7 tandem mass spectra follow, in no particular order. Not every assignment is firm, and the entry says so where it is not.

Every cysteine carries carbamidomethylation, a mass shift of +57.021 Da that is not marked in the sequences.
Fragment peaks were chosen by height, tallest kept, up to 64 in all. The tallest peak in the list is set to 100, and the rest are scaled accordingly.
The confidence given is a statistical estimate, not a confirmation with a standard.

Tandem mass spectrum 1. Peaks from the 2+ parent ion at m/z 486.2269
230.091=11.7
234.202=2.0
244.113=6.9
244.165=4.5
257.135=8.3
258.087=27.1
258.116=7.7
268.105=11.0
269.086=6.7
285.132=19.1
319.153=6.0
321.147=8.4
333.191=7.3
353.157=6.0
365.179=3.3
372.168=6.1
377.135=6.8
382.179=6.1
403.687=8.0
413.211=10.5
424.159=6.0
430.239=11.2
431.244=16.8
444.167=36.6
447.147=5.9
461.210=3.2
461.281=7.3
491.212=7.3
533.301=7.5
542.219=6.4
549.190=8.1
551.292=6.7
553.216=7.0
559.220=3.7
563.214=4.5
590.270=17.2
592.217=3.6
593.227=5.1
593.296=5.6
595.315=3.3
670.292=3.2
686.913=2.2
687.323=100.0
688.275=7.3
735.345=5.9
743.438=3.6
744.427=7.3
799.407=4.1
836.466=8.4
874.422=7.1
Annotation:
- 244.165: y2+
- 430.239: y3+
- 590.270: y4+
- 687.323: y5+
- 285.132: b2+
- 382.179: b3+
- 542.219: b4+
- 413.211: y3-NH3+
- 670.292: y5-NH3+
- 257.135: a2+
- 444.167: internal-PCW
Leading candidate: FHPCWPK
Estimated confidence: likely
Other candidates: nothing close

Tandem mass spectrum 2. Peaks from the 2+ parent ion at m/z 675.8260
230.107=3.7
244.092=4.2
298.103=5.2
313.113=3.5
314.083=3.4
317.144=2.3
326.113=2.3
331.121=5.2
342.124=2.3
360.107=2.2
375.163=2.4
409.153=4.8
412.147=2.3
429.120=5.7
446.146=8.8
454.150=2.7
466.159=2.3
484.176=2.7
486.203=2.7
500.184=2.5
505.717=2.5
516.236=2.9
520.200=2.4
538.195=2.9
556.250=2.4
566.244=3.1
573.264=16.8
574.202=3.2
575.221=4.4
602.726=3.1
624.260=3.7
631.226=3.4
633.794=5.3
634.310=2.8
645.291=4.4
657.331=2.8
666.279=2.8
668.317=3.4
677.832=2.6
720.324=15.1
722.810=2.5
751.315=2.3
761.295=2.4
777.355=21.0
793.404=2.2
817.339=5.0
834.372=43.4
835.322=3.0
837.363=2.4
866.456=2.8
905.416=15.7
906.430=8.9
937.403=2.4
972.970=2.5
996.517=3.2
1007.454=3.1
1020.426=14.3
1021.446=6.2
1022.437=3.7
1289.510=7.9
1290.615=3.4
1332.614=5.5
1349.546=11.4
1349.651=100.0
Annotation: no ion series assigned
Leading candidate: none found

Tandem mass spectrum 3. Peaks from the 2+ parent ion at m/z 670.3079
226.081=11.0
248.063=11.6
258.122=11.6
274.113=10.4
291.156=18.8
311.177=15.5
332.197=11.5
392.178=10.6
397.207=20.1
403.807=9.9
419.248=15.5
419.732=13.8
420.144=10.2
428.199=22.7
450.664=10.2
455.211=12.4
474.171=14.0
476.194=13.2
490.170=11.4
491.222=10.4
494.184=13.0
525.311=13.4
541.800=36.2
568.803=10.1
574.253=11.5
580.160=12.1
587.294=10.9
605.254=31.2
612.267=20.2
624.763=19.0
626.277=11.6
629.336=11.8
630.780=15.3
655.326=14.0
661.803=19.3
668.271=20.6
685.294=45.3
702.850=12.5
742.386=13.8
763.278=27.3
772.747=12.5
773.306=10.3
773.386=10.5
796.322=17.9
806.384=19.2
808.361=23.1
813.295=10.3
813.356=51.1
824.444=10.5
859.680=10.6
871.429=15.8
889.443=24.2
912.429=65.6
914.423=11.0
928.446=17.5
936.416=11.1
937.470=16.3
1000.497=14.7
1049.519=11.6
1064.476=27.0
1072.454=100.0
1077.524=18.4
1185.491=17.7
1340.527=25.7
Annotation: no ion series assigned
Leading candidate: unidentified

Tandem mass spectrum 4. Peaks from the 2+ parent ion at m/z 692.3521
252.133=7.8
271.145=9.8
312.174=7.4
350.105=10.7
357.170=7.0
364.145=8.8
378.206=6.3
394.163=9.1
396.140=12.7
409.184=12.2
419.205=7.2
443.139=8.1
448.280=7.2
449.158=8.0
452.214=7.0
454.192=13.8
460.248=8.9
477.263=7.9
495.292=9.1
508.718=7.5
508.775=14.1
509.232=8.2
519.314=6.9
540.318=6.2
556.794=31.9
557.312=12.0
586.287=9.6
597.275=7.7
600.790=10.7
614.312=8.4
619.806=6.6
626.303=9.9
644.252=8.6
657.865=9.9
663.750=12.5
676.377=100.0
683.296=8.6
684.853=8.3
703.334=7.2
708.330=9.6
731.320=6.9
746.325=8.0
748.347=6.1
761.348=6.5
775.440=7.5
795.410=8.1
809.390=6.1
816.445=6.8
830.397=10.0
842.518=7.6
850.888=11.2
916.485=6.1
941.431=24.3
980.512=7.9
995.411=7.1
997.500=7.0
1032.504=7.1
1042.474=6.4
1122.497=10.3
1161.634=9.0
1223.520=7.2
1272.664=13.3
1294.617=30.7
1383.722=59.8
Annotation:
- 676.377: y6+
- 556.794: y10++
- 614.312: y11++
- 708.330: b7+
- 452.214: b5-H2O+
Leading candidate: VGDPTTHPGSLFR
Estimated confidence: toss-up
Other candidates: nothing close

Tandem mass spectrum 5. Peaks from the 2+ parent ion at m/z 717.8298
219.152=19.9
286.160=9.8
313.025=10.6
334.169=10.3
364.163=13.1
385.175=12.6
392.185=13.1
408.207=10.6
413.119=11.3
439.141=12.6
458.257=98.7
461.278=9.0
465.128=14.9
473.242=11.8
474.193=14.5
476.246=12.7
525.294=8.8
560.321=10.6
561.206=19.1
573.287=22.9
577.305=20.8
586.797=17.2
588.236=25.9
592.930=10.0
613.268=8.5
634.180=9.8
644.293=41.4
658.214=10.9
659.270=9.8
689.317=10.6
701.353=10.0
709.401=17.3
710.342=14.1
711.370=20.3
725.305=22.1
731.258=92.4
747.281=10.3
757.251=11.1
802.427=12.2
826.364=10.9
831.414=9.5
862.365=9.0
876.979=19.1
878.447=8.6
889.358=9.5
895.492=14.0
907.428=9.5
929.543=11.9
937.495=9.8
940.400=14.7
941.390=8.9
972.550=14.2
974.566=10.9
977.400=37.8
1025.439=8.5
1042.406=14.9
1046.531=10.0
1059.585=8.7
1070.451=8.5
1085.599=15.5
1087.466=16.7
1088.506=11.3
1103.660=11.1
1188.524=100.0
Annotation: no ion series assigned
Leading candidate: no confident match

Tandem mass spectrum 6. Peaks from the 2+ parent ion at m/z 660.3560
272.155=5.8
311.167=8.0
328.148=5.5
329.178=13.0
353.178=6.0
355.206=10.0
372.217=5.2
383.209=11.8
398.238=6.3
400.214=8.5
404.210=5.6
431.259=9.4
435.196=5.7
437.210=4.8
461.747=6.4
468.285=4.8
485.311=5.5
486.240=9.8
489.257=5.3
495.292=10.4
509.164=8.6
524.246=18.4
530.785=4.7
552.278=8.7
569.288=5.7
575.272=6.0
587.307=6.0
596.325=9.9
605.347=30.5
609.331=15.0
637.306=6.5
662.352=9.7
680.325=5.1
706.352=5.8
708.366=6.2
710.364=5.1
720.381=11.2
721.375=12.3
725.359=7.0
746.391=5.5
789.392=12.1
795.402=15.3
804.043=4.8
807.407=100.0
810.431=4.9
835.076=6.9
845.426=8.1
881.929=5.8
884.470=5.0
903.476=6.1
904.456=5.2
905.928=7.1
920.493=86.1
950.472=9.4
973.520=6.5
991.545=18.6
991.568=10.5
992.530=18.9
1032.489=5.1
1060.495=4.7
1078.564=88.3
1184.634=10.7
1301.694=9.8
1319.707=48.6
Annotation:
- 920.493: y7+
- 991.545: y8+
- 1078.564: y9+
- 596.325: y10++
- 329.178: b3+
- 400.214: b4+
- 789.392: b7+
- 903.476: y7-NH3+
- 973.520: y8-H2O+
- 530.785: y9-H2O++
- 311.167: b3-H2O+
- 1319.707: prec+
Leading candidate: QISAM(ox)ELSLRR
Estimated confidence: toss-up
Other candidates: nothing close

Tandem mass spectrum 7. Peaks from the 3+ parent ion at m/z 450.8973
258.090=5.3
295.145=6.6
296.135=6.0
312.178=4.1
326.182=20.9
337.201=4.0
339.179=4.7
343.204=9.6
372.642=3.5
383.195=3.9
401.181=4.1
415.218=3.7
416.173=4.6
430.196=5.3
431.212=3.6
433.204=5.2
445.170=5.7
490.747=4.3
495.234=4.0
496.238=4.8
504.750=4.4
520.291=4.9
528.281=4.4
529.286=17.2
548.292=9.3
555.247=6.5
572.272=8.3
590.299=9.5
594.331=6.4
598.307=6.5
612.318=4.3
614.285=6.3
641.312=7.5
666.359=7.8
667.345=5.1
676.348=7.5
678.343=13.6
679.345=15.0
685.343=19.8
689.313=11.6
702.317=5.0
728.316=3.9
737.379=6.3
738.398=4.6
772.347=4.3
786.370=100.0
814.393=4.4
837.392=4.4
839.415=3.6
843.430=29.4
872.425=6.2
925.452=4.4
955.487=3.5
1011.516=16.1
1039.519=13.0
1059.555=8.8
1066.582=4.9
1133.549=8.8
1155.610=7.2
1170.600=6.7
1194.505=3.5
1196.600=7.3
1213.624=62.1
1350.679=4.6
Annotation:
- 529.286: y4+
- 689.313: y5+
- 786.370: y6+
- 528.281: y8++
- 1213.624: y10+
- 296.135: b3+
- 326.182: y3-NH3+
- 925.452: y7-NH3+
- 1196.600: y10-NH3+
- 598.307: y10-H2O++
- 548.292: b5-NH3+
- 1350.679: prec+
- 258.090: internal-PC
Leading candidate: HGTLRPCWPAR
Estimated confidence: very likely
Other candidates: nothing close

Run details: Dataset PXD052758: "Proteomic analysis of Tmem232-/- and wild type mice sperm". Sample organism: Mus musculus. Cleavage enzyme: trypsin. Mass spectrometer used: timsTOF Pro. Fragment m/z values are singly charged equivalents where a charge could be assigned, and as recorded otherwise.